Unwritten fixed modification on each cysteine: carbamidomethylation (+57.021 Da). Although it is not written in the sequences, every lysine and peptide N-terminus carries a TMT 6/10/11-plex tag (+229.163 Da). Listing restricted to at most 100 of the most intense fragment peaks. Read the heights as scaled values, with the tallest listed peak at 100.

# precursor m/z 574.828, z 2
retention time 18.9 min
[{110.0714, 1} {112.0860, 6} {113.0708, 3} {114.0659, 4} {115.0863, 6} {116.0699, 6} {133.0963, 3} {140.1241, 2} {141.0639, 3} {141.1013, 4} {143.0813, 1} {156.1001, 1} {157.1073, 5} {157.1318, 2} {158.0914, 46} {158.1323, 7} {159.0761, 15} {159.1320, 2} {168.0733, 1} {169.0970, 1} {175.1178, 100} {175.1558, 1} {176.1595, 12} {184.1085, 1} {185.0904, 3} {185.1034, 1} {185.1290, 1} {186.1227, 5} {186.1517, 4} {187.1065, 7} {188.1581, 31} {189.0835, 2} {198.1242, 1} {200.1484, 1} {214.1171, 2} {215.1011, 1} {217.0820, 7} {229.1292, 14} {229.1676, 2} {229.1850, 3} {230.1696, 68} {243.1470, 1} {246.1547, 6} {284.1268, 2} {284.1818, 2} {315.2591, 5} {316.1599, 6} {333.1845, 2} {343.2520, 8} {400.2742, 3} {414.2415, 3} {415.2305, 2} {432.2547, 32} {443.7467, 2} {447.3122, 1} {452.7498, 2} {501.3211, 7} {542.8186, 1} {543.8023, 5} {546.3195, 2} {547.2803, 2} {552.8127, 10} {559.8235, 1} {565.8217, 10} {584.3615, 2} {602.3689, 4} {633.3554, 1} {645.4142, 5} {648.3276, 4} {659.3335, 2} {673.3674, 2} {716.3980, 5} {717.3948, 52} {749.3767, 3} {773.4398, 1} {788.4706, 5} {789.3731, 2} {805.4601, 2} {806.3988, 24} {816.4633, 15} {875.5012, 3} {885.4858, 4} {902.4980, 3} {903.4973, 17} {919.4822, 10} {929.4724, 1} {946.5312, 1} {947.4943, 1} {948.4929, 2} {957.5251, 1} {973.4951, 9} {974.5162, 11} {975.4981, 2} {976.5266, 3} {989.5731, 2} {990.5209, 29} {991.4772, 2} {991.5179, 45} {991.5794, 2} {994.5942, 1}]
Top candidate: LGTTDVSAR [high]
Molecular formula: C45[13C]4H86N13[15N]O17; Calculated monoisotopic mass: 1147.6400 Da; Precursor neutral mass: 1147.641 Da; Stretches of unproven order: none
Annotated peaks:
* 112.0860 = imm R-NH3
* 141.0639 = internal-GT-H2O
* 157.1073 = y1-H2O
* 158.0914 = y1-NH3
* 159.0761 = internal-GT
* 169.0970 = internal-VS-H2O
* 175.1178 = y1
* 187.1065 = internal-VS
* 215.1011 = internal-DV
* 217.0820 = internal-TD
* 229.1292 = y2-NH3
* 230.1696 = tag ion
* 246.1547 = y2
* 315.2591 = a1
* 316.1599 = y3-NH3
* 333.1845 = y3
* 343.2520 = b1
* 400.2742 = b2
* 414.2415 = y4-H2O
* 415.2305 = y4-NH3
* 432.2547 = y4
* 501.3211 = b3
* 547.2803 = y5
* 565.8217 = p-H2O²⁺
* 584.3615 = b4-H2O
* 602.3689 = b4
* 648.3276 = y6
* 717.3948 = b5
* 749.3767 = y7
* 788.4706 = a6
* 789.3731 = y8-NH3
* 806.3988 = y8
* 816.4633 = b6
* 875.5012 = a7
* 885.4858 = b7-H2O
* 903.4973 = b7

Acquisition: EVs isolated from culture medium; proteins extracted with an exosome protein kit, reduced with DTT, alkylated with iodoacetamide, trypsin digested, C18 desalted, TMT labelled, HPLC fractionated, LC-MS/MS, MaxQuant. Proteins were proteolysed with trypsin.